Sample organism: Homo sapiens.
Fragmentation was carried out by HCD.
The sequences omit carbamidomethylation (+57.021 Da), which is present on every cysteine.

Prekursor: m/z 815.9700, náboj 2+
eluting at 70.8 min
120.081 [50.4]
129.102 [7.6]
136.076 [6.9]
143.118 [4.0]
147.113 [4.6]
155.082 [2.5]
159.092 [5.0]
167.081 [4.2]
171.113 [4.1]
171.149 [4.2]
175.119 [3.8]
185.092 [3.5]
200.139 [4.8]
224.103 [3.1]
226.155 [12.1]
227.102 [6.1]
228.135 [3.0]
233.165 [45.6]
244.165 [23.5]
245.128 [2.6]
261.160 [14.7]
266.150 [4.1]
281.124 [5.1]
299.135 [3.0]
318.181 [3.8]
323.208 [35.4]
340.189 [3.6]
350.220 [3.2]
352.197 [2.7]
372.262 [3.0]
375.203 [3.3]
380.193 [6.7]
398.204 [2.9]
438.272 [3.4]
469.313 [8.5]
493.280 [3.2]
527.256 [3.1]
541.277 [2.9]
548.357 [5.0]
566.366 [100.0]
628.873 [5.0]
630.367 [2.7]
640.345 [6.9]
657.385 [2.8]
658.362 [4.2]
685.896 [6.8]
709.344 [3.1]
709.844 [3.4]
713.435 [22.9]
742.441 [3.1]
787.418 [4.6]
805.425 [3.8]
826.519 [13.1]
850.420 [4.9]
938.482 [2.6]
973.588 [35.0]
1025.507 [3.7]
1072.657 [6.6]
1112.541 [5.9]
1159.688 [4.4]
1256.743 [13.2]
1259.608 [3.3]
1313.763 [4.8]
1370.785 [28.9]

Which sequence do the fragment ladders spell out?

The 2+ precursor at m/z 815.9700 corresponds to a neutral mass of 1629.925 Da.

y series, C-terminal residue first, counted from water plus a proton (19.018):
y1 147.113: +128.095 = K
y2 244.165: +97.052 = P
y3 372.262: +128.097 = K
y4 469.313: +97.051 = P
y5 566.366: +97.053 = P
y6 713.435: +147.069 = F
y7 826.519: +113.084 = L/I
y8 973.588: +147.069 = F
y9 1072.657: +99.069 = V
y10 1159.688: +87.031 = S
y11 1256.743: +97.055 = P
y12 1313.763: +57.020 = G
y13 1370.785: +57.022 = G
Mass difference, last y ion to MH+: 260.15 = a gap consistent with F + L/I

b series, N-terminal residue first, counted from a proton (1.007):
b2 261.160: +260.153 = a gap consistent with F + L/I
b3 318.181: +57.021 = G
b4 375.203: +57.022 = G
b? 658.362: +283.159 = a gap, left open
b? 805.425: +147.063 = F

Reading, N- to C-terminus: [gap 260.153]GGPSVFLFPPKPK (unresolved stretches are given as masses). L is written for L/I.

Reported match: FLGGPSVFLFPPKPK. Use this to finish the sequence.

260.153 Da is FL, whose residues add up to 260.152.
The whole peptide comes to 1629.928 Da, against 1629.925 measured.

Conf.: near certain
Labelled peaks:
- 147.113: y1 +K
- 244.165: y2 +P
- 372.262: y3 +K
- 469.313: y4 +P
- 566.366: y5 +P
- 713.435: y6 +F
- 826.519: y7 +L
- 973.588: y8 +F
- 1072.657: y9 +V
- 1159.688: y10 +S
- 1256.743: y11 +P
- 628.873: y11++
- 1313.763: y12 +G
- 657.385: y12++
- 1370.785: y13 +G
- 685.896: y13++
- 742.441: y14++ +L
- 261.160: b2 +FL
- 318.181: b3 +G
- 375.203: b4 +G
- 658.362: b7 +PSV
- 805.425: b8 +F
- 129.102: y1-H2O
- 226.155: y2-H2O
- 541.277: b6-H2O
- 640.345: b7-H2O
- 787.418: b8-H2O
- 233.165: a2
- 143.118: internal LG-CO
- 155.082: internal GP
- 167.081: internal PS-H2O
- 171.113: internal LG
- 185.092: internal PS
- 228.135: internal LGG
- 245.128: internal FP
- 299.135: internal GGPS
- 323.208: internal PPK
- 120.081: immonium F